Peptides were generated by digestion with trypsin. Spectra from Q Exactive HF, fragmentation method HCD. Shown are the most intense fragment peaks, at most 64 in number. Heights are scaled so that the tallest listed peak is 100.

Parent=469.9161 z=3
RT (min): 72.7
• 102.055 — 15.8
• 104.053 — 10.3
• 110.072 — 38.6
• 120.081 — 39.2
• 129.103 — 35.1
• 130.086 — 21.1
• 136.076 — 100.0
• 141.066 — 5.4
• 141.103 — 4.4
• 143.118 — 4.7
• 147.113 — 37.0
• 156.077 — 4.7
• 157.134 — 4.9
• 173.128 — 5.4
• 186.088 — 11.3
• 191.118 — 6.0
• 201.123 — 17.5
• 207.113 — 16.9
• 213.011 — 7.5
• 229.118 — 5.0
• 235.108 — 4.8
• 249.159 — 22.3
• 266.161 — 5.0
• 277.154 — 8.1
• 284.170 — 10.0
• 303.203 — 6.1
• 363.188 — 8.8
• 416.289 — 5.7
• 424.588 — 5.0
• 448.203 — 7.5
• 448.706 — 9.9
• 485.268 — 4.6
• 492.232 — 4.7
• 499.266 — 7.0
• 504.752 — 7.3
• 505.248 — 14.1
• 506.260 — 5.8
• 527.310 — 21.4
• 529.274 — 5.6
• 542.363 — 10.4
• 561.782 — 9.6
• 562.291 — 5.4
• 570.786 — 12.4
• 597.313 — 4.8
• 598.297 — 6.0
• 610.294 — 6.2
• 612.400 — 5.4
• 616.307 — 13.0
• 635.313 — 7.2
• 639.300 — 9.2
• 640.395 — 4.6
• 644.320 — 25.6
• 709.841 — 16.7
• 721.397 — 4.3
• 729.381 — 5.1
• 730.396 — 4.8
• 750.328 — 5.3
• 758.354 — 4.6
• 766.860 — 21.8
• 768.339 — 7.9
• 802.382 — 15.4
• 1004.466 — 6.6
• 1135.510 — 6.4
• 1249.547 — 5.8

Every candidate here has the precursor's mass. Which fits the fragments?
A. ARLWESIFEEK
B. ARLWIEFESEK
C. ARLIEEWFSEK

Candidate B.

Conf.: 99%
Ions assigned:
mz,ion
147.113,y1
363.188,y3
492.232,y4
639.300,y5
768.339,y6
527.310,b4
640.395,b5
129.103,y1-H2O
130.086,y1-NH3
750.328,y6-H2O
612.400,a5
102.055,E immonium
120.081,F immonium